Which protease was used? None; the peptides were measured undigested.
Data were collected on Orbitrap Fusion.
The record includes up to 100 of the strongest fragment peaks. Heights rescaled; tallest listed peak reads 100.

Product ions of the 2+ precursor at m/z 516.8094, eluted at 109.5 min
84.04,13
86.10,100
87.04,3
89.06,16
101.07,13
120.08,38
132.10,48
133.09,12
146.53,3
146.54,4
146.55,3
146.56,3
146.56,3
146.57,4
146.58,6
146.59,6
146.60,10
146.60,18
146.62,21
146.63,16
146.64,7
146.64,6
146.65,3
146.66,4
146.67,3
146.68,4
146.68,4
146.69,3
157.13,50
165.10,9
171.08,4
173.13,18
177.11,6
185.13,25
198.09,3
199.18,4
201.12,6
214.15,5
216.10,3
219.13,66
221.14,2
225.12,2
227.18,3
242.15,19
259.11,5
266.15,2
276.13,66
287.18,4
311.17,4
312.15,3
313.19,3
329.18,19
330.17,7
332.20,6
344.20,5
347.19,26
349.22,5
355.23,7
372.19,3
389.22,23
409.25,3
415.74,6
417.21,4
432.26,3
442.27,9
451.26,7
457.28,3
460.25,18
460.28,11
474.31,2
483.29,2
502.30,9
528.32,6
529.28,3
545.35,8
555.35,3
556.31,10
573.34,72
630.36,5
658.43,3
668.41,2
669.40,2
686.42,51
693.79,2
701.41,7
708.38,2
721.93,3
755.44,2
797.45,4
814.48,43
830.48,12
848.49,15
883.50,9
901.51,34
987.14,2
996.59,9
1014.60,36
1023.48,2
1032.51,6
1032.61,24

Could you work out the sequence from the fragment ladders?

Charge 2+ and m/z 516.8094 put the neutral mass of the precursor at 1031.604 Da.

y series, reading in from the C-terminus, initial value water plus a proton (19.018):
y1 132.10: +113.08 = L/I
y2 219.13: +87.03 = S
y3 347.19: +128.06 = Q
y4 460.28: +113.09 = L/I
y6 701.41: +241.13 = possibly L/I + Q
y7 848.49: +147.08 = F
Difference between MH+ and the last y ion: 184.12 = possibly A + L/I

Take a proton (1.007) as the start and read the b series from the N-terminus:
b2 185.13: +184.12 = possibly A + L/I
b3 332.20: +147.07 = F
b4 460.25: +128.05 = Q
b5 573.34: +113.09 = L/I
b6 686.42: +113.08 = L/I
b7 814.48: +128.06 = Q
b8 901.51: +87.03 = S
Subtracting water and the last b ion from MH+: 113.09 = L/I

That gives [gap 184.12]FQLLQSL; these steps do not settle the rest. Read L as L or I.

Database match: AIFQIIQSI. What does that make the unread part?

Gap 184.12 -> AI (184.121)
Calculated mass 1031.602 Da; observed 1031.604 Da.

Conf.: almost certain, 99%
Fragment ions: immonium Q-NH3 84.04, immonium L/I 86.10, immonium Q 101.07, immonium F 120.08, y1 132.10, a2 157.13, b2 185.13, internal QS-H2O 198.09, internal II-CO 199.18, y2-H2O 201.12, internal QI-CO 214.15, internal QS 216.10, y2 219.13, internal II 227.18, internal QI 242.15, internal FQ 276.13, y3-H2O 329.18, y3-NH3 330.17, b3 332.20, y3 347.19, internal QII 355.23, internal IFQ 389.22, a4 432.26, y4-H2O 442.27, b4 460.25, y4 460.28, internal QIIQ 483.29, internal IFQI 502.30, a5 545.35, y5-H2O 555.35, b5-NH3 556.31, b5 573.34, a6 658.43, b6-H2O 668.41, b6-NH3 669.40, b6 686.42, y6 701.41, b7-NH3 797.45, b7 814.48, y7-H2O 830.48, y7 848.49, b8-H2O 883.50, b8 901.51, precursor 1032.61